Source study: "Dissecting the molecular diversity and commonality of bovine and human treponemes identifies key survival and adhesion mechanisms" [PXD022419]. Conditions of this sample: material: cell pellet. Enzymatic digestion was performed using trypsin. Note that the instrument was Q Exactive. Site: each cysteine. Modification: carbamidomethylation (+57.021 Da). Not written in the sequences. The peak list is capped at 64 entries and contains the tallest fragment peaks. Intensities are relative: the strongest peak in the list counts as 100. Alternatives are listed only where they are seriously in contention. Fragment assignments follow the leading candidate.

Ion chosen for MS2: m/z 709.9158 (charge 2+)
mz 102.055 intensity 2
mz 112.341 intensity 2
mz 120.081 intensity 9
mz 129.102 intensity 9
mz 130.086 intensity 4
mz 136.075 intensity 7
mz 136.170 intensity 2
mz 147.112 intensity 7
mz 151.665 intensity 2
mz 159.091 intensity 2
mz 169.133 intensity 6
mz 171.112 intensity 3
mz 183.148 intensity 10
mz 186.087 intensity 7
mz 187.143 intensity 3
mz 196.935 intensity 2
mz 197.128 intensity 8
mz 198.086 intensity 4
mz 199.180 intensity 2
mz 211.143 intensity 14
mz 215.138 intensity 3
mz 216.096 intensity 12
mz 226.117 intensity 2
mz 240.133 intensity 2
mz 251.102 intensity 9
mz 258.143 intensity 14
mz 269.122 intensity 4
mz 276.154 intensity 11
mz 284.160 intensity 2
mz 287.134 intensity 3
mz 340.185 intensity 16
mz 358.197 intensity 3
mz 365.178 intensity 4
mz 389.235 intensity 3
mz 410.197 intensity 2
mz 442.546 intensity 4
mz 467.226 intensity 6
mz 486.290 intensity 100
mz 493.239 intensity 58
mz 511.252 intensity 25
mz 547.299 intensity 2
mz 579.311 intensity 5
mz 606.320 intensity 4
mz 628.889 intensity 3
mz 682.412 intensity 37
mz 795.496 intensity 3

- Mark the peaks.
  y1 +K at 147.112; y2 +E at 276.154; y3 +L at 389.235; y4 +P at 486.290; y6 +PV at 682.412; y7 +I at 795.496; b4 at 410.197; b5 +T at 511.252; y1-H2O at 129.102; y1-NH3 at 130.086; y2-H2O at 258.143; b5-H2O at 493.239; b6-H2O at 606.320; a2 at 197.128; internal-IP-CO at 183.148; internal-AN at 186.087; internal-TL-CO at 187.143; internal-NT-H2O at 198.086; internal-IP at 211.143; internal-TL at 215.138; internal-NT at 216.096; internal-ANT-H2O at 269.122; internal-ANT at 287.134; internal-PLE at 340.185; immonium E at 102.055

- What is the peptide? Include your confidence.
  [-17.0265]-QLANTLIPVPLEK
Confidence in the match: very strong, 99%

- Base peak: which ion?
  m/z: 486.290 | Ion: y4 | Description: the last 4 residues (PLEK), charge 1+

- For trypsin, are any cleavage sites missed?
  It has none.